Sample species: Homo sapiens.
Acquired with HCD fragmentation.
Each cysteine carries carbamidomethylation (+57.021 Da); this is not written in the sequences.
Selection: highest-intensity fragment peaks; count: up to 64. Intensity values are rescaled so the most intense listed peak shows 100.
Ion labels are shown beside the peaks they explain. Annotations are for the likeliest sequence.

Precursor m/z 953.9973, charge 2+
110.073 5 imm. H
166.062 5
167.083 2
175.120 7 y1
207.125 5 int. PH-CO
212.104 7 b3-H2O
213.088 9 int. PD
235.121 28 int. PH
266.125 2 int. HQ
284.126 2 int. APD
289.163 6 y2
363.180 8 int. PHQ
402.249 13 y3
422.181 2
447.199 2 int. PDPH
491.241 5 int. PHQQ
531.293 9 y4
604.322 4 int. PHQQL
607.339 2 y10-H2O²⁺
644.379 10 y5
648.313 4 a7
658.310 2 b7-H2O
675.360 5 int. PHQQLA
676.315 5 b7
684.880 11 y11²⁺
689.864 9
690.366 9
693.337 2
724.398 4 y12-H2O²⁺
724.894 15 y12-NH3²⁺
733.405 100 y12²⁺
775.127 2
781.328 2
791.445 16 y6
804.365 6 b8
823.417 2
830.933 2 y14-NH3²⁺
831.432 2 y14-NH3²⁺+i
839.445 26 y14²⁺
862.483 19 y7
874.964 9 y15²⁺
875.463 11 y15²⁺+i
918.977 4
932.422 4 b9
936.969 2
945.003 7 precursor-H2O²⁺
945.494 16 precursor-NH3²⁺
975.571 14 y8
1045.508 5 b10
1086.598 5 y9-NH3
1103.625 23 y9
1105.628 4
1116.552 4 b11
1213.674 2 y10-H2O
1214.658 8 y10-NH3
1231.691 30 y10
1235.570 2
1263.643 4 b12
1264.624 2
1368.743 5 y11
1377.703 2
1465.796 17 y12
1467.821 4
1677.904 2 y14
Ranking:
#1 ASAPDPHQQLAFLEINR [99%]
Chemical formula: C84H131N25O26
Error: +5.4 ppm
Cleavages seen: 14 of 16
Protein: EP300-interacting inhibitor of differentiation 2B (EID2B, Q96D98)
Protein positions: 76-92
Protein's organism: Homo sapiens
Measured neutral mass: 1905.980 Da
Residues whose order the peaks leave open: A1-S2, P4-D5